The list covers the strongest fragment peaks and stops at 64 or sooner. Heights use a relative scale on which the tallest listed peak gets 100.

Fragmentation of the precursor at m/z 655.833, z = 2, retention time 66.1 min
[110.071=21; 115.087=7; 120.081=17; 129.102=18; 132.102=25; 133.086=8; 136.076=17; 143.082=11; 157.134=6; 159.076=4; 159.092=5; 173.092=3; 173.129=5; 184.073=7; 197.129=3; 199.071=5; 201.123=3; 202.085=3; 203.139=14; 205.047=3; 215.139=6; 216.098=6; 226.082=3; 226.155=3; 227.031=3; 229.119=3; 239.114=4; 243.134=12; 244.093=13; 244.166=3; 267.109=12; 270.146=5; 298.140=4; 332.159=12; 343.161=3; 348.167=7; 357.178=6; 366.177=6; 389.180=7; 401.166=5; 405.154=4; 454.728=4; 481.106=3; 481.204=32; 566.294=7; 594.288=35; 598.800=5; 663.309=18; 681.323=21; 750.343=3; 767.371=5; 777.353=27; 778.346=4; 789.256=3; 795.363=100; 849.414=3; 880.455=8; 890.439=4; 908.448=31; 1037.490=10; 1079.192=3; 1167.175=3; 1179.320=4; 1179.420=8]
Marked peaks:
795.363,b7
594.288,b5
481.204,b4
908.448,b8
777.353,b7-18
132.102,y1
110.071,imm. H
681.323,b6
663.309,b6-18
203.139,y2
267.109,b2
243.134,LE internal
332.159,b6-18^2
143.082,AA internal
1037.490,b9
880.455,a8
389.180,b7-18^2
566.294,a5
348.167,b3-18
115.087,AA-28 internal
215.139,LE-28 internal
357.178,NLE internal
366.177,b3
173.129,IS-28 internal
767.371,a7
890.439,b8-18
239.114,a2
454.728,b8^2
201.123,IS internal
229.119,EV internal
Sequences that fit:
- HEVDISNLEAAL: very strong
Elemental formula: C56H91N15O21
Monoisotopic mass: 1309.6514 Da
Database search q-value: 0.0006
Species: Homo sapiens
Neutral mass: 1309.651 Da
Residues whose order the peaks leave open: H1-E2

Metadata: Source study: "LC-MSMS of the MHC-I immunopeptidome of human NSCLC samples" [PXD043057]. The biological source of the sample is Homo sapiens. Conditions of this sample: material: lung tumor tissue; clinical group: non-small cell lung carcinoma; extract: MHC class I immunoprecipitation (W6/32), eluted peptides. There was no protease digestion in this experiment. Instrument | orbitrap.